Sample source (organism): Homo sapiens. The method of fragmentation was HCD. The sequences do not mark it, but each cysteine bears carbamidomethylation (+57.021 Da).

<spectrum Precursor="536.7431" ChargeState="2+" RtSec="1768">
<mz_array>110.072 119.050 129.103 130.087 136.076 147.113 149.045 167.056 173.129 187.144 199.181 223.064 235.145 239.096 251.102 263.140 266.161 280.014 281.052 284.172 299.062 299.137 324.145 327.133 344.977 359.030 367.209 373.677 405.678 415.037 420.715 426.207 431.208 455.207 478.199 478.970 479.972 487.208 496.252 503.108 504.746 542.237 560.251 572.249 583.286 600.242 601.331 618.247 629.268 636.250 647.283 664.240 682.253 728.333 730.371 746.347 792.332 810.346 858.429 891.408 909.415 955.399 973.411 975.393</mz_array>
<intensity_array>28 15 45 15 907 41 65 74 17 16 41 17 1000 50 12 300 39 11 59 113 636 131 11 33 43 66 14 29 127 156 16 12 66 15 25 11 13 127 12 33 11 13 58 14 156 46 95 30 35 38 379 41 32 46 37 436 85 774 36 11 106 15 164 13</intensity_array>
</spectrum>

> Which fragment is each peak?
147.11 y1+, 284.17 y2+, 431.21 y3+, 560.25 y4+, 647.28 y5+, 324.15 y5++, 810.35 y6+, 405.68 y6++, 973.41 y7+, 487.21 y7++, 263.14 b2+, 426.21 b3+, 129.10 y1-H2O+, 130.09 y1-NH3+, 266.16 y2-H2O+, 367.21 y3-CH4SO+, 496.25 y4-CH4SO+, 542.24 y4-H2O+, 583.29 y5-CH4SO+, 629.27 y5-H2O+, 746.35 y6-CH4SO+, 792.33 y6-H2O+, 373.68 y6-CH4SO++, 909.42 y7-CH4SO+, 955.40 y7-H2O+, 455.21 y7-CH4SO++, 478.20 y7-H2O++, 235.15 a2+, 504.75 parent-CH4SO++, 251.10 internal YS, 299.14 internal YY-CO, 327.13 internal YY, 110.07 immonium H, 136.08 immonium Y

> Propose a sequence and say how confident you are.
#1 VYYSEM[Oxidation]HK: 0.99